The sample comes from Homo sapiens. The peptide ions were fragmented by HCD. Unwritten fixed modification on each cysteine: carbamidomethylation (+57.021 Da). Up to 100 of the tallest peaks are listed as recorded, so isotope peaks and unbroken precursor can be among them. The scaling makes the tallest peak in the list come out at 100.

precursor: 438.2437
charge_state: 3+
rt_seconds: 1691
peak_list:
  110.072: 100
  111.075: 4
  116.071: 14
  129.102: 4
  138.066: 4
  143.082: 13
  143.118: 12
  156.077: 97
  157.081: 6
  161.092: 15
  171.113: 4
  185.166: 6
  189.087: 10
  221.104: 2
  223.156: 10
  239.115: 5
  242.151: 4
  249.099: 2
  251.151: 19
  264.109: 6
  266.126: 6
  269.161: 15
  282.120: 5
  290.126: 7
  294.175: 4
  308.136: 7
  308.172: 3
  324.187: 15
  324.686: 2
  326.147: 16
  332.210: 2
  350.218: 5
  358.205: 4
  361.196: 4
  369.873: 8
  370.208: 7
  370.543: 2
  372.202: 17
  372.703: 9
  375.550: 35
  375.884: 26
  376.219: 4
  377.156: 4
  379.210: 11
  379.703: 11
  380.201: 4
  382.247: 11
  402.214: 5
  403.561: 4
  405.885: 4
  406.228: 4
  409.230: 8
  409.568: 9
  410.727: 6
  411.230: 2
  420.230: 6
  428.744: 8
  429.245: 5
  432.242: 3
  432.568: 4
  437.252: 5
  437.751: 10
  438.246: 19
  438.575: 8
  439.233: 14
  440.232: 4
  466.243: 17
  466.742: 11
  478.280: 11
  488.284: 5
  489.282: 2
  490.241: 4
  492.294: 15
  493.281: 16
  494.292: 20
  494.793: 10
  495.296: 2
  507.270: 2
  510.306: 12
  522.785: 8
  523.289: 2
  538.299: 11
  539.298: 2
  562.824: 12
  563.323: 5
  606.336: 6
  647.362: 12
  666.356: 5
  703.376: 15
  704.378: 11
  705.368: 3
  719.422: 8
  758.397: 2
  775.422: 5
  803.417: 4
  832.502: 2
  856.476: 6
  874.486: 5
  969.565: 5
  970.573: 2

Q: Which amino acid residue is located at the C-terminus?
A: Histidine (H).

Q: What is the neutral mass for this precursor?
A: Taking the proton mass 1.00728 off the m/z and then multiplying by 3 gives 1311.709 Da.

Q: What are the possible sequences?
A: STHLVQHQLIH (prob. 99%)

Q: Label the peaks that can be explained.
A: {"110.072": "Imm-H", "111.075": "Imm-H isotope", "138.066": "y1-H2O", "156.077": "y1", "157.081": "y1 isotope", "161.092": "a2", "189.087": "b2", "221.104": "internal TH-H2O", "239.115": "internal TH", "242.151": "internal QL", "251.151": "y2-H2O", "266.126": "internal QH", "269.161": "y2", "308.136": "b3-H2O", "324.187": "y5^2", "324.686": "y5^2 isotope", "326.147": "b3", "350.218": "internal HLV", "375.550": "y9^3", "375.884": "y9^3 isotope", "376.219": "y9^3 2nd isotope", "379.210": "internal HQL", "379.703": "y6-NH3^2", "382.247": "y3", "402.214": "b7^2", "409.230": "y10^3", "409.568": "y10^3 isotope", "432.242": "precursor-H2O^3", "432.568": "precursor-NH3^3", "438.246": "precursor^3", "466.243": "b8^2", "466.742": "b8^2 isotope", "478.280": "internal HLVQ", "492.294": "y4-H2O", "493.281": "y4-NH3", "494.292": "y8^2", "494.793": "y8^2 isotope", "495.296": "y8^2 2nd isotope", "507.270": "internal QHQL", "510.306": "y4", "522.785": "b9^2", "523.289": "b9^2 isotope", "538.299": "b5", "539.298": "b5 isotope", "562.824": "y9^2", "563.323": "y9^2 isotope", "647.362": "y5", "666.356": "b6", "758.397": "y6-NH3", "775.422": "y6", "803.417": "b7", "874.486": "y7"}